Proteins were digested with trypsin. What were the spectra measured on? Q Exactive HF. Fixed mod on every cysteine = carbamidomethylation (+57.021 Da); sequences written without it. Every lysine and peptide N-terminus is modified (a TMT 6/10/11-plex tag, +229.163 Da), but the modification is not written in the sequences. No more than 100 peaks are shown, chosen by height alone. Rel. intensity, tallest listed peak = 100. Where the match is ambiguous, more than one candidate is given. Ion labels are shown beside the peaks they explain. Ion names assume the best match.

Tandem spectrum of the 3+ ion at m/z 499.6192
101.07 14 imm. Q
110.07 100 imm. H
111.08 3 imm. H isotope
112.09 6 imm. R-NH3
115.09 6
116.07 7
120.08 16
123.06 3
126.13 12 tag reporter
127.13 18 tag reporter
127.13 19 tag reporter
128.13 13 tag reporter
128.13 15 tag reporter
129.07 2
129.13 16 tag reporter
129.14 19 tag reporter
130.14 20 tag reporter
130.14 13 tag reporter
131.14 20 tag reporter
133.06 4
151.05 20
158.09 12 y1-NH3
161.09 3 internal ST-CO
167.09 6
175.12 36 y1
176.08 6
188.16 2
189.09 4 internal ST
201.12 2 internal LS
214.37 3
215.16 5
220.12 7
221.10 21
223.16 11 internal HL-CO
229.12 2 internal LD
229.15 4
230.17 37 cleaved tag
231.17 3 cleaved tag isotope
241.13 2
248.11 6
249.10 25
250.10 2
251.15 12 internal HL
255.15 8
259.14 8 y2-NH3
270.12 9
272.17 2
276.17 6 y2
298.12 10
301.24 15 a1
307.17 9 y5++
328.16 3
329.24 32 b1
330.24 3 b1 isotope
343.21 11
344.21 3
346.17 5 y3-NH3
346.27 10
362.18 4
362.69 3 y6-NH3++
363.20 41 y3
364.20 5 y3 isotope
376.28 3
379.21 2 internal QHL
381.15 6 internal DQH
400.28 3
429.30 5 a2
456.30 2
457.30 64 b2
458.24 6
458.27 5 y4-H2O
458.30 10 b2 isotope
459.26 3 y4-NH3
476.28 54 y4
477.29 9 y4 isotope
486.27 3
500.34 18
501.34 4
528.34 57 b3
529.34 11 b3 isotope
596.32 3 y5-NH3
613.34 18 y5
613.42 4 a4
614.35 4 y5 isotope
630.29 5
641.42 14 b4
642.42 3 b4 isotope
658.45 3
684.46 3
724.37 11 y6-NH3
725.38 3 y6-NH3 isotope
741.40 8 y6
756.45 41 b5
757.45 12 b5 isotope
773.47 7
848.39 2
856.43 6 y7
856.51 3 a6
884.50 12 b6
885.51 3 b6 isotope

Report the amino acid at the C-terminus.
Arginine, i.e. R.

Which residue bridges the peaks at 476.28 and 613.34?
The spacing comes out at 137.06. That corresponds to histidine (H), residue mass 137.06.

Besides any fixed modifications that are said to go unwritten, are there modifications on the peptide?
No reportable modification.

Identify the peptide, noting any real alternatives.
VQALDQHLSTR
ID confidence: confident

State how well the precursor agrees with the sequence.
Theoretical m/z 499.6176; mass error +3.2 ppm.

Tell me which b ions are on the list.
b1, b2, b3, b4, b5 and b6.